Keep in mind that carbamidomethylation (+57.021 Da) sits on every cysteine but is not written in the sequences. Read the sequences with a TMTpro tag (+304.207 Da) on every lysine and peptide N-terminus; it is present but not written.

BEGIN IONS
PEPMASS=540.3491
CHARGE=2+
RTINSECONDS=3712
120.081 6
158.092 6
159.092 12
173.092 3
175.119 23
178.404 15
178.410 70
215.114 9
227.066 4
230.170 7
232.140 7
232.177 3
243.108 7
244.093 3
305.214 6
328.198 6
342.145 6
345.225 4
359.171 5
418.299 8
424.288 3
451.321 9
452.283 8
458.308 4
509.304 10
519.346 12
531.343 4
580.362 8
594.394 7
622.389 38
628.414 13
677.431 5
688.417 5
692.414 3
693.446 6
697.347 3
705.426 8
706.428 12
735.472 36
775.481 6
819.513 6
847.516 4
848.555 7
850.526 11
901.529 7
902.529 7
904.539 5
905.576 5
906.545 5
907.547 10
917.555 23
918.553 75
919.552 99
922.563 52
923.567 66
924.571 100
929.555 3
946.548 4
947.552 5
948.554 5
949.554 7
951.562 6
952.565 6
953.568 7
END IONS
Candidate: FGILIGR
P(correct): 99%
Other possibilities: none in contention
PTMs: only the fixed ones
Calculated monoisotopic mass: 1078.6824 Da
Error: +1.2 ppm
Intensity explained: 22%
Backbone bonds with an ion: 6 of 6
Source protein: Proline-, glutamic acid- and leucine-rich protein 1 (PELP1, Q8IZL8)
Protein's organism: Homo sapiens
Observed mass: 1078.684 Da
Residues the ladder does not order: none
Assigned peaks:
175.119: y1
232.140: y2
345.225: y3
458.308: y4
628.414: y6
452.283: b1
509.304: b2
622.389: b3
735.472: b4
848.555: b5
905.576: b6
158.092: y1-NH3
215.114: y2-NH3
328.198: y3-NH3
424.288: a1
594.394: a3
531.343: precursor-H2O++
120.081: imm(F)
305.214: cleaved tag

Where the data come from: The biological material was derived from Homo sapiens. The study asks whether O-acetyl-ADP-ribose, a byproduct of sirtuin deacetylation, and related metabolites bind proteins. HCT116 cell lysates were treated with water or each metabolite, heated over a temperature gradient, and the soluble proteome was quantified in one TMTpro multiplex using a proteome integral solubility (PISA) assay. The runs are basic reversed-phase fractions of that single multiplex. Sample details: strain: HCT116; material: cell lysate; extract: soluble fraction after 48-58 °C heat gradient; multiplexed treatments: water control, O-acetyl-ADP-ribose, ADP-ribose, nicotinamide, NAD, AMP (1 mM each). Digestion was done with trypsin. Acquisition: HCD on Orbitrap Fusion Lumos.